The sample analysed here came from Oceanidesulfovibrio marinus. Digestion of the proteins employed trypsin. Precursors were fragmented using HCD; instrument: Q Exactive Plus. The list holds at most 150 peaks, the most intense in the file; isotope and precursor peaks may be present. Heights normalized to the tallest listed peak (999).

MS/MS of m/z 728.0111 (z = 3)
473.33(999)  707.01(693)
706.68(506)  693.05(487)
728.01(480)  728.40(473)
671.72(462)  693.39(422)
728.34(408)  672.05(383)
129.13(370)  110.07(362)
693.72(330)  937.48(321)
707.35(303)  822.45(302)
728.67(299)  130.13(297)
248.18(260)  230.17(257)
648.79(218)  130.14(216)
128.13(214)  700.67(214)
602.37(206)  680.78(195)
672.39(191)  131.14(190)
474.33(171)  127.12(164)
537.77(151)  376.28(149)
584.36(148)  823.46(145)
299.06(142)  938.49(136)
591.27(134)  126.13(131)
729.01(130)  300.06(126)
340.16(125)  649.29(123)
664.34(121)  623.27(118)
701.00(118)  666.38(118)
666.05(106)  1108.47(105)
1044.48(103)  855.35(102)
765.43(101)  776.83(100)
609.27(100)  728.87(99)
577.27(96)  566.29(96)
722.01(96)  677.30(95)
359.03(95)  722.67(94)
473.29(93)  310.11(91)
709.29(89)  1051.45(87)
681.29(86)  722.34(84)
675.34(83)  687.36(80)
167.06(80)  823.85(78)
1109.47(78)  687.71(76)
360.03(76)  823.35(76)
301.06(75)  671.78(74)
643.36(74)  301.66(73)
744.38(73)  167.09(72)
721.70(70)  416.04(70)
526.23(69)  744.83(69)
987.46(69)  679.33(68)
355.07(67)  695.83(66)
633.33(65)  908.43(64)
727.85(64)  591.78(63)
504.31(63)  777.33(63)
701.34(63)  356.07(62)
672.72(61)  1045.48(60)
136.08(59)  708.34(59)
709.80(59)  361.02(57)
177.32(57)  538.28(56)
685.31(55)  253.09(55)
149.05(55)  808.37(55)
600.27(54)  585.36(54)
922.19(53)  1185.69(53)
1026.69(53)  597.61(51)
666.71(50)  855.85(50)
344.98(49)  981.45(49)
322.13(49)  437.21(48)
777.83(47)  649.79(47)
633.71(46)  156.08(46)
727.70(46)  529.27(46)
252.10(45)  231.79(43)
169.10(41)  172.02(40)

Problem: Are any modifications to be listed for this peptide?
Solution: Yes. Modification(s): a TMT 6/10/11-plex tag on the N-terminus, oxidation on M2 and a TMT 6/10/11-plex tag on K15.

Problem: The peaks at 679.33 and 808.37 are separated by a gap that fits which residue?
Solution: A difference of 129.04 is observed; it matches glutamate (E), residue mass 129.04.

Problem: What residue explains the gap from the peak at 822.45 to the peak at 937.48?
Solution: The step is 115.03; aspartate (D) has residue mass 115.03 and matches it.

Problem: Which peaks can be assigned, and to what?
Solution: 376.28 y1, 473.33 y2, 602.37 y3, 765.43 y4, 822.45 y5, 937.48 y6, 537.77 y7++, 566.29 y8++, 679.33 b4, 808.37 b5, 1051.45 b7, 1108.47 b8, 623.27 b9++, 680.78 b10++, 709.29 b11++, 855.35 b13++, 584.36 y3-H2O, 744.38 b5-CH4SO, 987.46 b7-CH4SO, 1044.48 b8-CH4SO, 671.78 b10-H2O++, 706.68 parent-CH4SO+++, 722.01 parent-H2O+++, 728.01 parent+++, 310.11 internal GHD, 110.07 Imm-H, 136.08 Imm-Y, 230.17 cleaved tag, 126.13 tag reporter, 127.12 tag reporter, 128.13 tag reporter, 129.13 tag reporter, 130.13 tag reporter, 130.14 tag reporter, 131.14 tag reporter, 474.33 y2 M+1, 538.28 y7++ M+1, 585.36 y3-H2O M+1, 681.29 b10++ M+1, 707.01 parent-CH4SO+++ M+1, 707.35 parent-CH4SO+++ M+2, 709.80 b11++ M+1, 823.46 y5 M+1, 855.85 b13++ M+1, 938.49 y6 M+1, 1045.48 b8-CH4SO M+1, 1109.47 b8 M+1

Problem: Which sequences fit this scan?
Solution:
  (tmt)-SM(ox)QSENEGHDGYEPK(tmt): 0.99

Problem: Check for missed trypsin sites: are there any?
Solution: None.

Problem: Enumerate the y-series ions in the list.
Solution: y1, y2, y3, y4, y5, y6, y7 and y8.

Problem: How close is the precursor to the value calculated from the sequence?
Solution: Compared with the calculated m/z (728.0089), the error amounts to +3.0 ppm.

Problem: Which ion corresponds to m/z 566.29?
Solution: m/z 566.29, ion y8++, the last 8 residues (GHDGYEPK), charge 2+.